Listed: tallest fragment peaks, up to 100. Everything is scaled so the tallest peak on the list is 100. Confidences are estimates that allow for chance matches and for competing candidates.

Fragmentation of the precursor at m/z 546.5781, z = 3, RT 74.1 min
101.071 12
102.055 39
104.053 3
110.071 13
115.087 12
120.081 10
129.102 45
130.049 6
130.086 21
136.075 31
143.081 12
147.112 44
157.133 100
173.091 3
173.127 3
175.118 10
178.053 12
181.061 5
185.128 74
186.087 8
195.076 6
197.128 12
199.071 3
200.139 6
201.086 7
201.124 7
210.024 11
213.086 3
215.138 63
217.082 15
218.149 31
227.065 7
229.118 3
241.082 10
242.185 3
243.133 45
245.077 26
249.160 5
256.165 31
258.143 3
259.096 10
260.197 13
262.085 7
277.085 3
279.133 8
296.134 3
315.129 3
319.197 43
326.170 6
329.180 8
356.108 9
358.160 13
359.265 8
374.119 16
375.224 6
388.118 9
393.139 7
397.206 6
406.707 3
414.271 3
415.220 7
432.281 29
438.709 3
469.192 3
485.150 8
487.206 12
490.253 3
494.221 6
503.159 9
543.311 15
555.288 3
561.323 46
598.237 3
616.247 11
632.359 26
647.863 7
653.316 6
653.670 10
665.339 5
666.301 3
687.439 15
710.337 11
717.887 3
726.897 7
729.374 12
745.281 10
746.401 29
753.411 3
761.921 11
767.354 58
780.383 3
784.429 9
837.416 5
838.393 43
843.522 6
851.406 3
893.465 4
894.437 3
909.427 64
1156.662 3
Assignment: LEDEEEM[Oxidation]NAELTAK, 0.99
Modified residues: oxidation on M7; Monoisotopic mass: 1636.7138 Da; Intensity explained: 41%; Bond coverage: 12 of 13; Precursor neutral mass: 1636.712 Da; Order not shown by the fragments: L1-E2
Labelled peaks: [(102.06, "imm E"), (104.05, "imm M"), (129.10, "y1-H2O"), (130.09, "y1-NH3"), (147.11, "y1"), (200.14, "y2-H2O"), (201.12, "y2-NH3"), (215.14, "a2"), (218.15, "y2"), (243.13, "b2"), (315.13, "int. NAE"), (319.20, "y3"), (356.11, "int. EDE-H2O"), (358.16, "b3"), (374.12, "int. EDE"), (414.27, "y4-H2O"), (415.22, "int. AELT"), (432.28, "y4"), (438.71, "y8-NH3 2+"), (469.19, "b4-H2O"), (487.21, "b4"), (503.16, "int. EDEE"), (543.31, "y5-H2O"), (561.32, "y5"), (598.24, "b5-H2O"), (616.25, "b5"), (632.36, "y6"), (729.37, "y7-NH3"), (745.28, "b6"), (746.40, "y7")]

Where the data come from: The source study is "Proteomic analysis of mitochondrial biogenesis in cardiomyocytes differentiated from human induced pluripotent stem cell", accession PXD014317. The study covers Homo sapiens and Mus musculus. Sample details: material: heart; time: neonatal (postnatal day 1); extract: mitochondria-enriched protein extract. The digestion used trypsin. For these measurements the instrument was Q Exactive.